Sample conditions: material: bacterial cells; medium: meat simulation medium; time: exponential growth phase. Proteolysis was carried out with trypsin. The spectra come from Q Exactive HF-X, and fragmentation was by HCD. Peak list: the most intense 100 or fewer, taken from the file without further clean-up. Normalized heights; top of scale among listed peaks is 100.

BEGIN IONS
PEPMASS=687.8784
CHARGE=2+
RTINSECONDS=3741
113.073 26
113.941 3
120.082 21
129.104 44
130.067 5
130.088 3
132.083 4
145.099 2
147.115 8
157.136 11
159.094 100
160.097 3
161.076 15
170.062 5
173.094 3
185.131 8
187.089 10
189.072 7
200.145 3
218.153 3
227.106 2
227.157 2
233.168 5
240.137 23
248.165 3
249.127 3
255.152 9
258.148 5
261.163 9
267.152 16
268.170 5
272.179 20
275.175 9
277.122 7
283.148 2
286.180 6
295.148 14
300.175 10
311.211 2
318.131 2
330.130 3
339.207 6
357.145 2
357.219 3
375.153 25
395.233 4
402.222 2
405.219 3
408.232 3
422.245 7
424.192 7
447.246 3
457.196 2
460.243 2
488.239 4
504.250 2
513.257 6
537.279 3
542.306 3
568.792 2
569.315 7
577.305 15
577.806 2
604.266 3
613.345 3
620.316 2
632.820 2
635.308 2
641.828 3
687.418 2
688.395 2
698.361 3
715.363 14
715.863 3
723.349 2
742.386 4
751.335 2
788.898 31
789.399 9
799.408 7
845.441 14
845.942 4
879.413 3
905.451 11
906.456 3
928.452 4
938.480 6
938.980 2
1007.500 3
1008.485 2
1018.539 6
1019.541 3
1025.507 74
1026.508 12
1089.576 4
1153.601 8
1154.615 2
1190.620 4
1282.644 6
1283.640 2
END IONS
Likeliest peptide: ALTALYEAFFTK
Chance of being right: 0.90
Modified residues: none
Theoretical neutral mass: 1373.7231 Da
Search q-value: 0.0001
From protein: Aspartokinase (RAK27_01810, A0AAW9JV98)
Protein positions: 439-450
Protein's organism: Carnobacterium maltaromaticum
Stretches of unproven order: A1-L2
Matched peaks: 120.08 imm(F), 129.10 y1-H2O, 130.09 y1-NH3, 147.12 y1, 157.14 a2, 185.13 b2, 248.17 y2, 268.17 b3-H2O, 286.18 b3, 339.21 b4-H2O, 357.22 b4, 395.23 y3, 542.31 y4, 613.35 y5, 742.39 y6, 905.45 y7, 906.46 y7 13C, 1018.54 y8, 1019.54 y8 13C, 1089.58 y9, 1190.62 y10
Further peaks fit a co-eluting peptide: GMWLFFEKPETEFFGAK, charge 3, m/z 688.68; its peaks: 189.07 b2, 218.15 y2, 275.18 y3, 375.15 b3, 422.25 y4, 488.24 b4, 569.32 y5, 635.31 b5, 698.36 y6, 799.41 y7, 928.45 y8, 1025.51 y9, 1153.60 y10, 1282.64 y11